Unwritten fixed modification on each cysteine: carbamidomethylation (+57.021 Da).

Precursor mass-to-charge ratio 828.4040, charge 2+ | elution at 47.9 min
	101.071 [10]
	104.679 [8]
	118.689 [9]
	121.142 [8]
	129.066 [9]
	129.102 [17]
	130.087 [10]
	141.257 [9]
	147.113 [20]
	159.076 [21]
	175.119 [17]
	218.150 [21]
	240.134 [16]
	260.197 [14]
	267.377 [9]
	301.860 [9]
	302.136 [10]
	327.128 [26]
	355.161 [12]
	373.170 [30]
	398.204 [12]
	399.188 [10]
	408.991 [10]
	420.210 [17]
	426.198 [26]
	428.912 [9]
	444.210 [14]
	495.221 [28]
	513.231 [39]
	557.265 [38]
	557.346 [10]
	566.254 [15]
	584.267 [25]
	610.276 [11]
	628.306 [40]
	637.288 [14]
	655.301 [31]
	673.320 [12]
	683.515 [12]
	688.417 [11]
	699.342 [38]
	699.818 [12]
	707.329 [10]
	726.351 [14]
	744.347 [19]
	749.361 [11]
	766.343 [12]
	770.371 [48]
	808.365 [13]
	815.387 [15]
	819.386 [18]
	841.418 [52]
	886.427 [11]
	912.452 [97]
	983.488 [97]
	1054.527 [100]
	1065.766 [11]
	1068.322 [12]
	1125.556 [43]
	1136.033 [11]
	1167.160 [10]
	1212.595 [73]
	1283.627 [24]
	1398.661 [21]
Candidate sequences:
- ASVDASAAAAAAAAHSDAK [very strong]
PTMs: none; Formula: C67H110N22O27; Mass error: +1.4 ppm
Peak identities: {"y1": 147.11, "y2": 218.15, "y4": 420.21, "y5": 557.27, "y6": 628.31, "y7": 699.34, "y8": 770.37, "y9": 841.42, "y10": 912.45, "y11": 983.49, "y12": 1054.53, "y13": 1125.56, "y14": 1212.60, "y15": 1283.63, "y16": 1398.66, "y17^2+": 749.36, "b2": 159.08, "b4": 373.17, "b5": 444.21, "b8": 673.32, "b9": 744.35, "b10": 815.39, "b11": 886.43, "y1-H2O": 129.10, "y1-NH3": 130.09, "b3-H2O": 240.13, "b4-H2O": 355.16, "b5-H2O": 426.20, "b6-H2O": 513.23, "b7-H2O": 584.27, "b8-H2O": 655.30, "b9-H2O": 726.35, "p-H2O^2+": 819.39, "internal SVD": 302.14}

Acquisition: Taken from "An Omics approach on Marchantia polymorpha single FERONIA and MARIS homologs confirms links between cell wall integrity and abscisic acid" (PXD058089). Source species: Marchantia polymorpha. The sample: run type: fraction series; material: thallus with rhizoids; pooled conditions: Tak-1, Tak-2, Mpfer-1, Mpmri-1; extract: strong cation exchange fractionation; fraction: SCX fraction 5. Proteins were cut into peptides with trypsin. Tandem mass spectra were obtained on Q Exactive Plus by means of HCD fragmentation.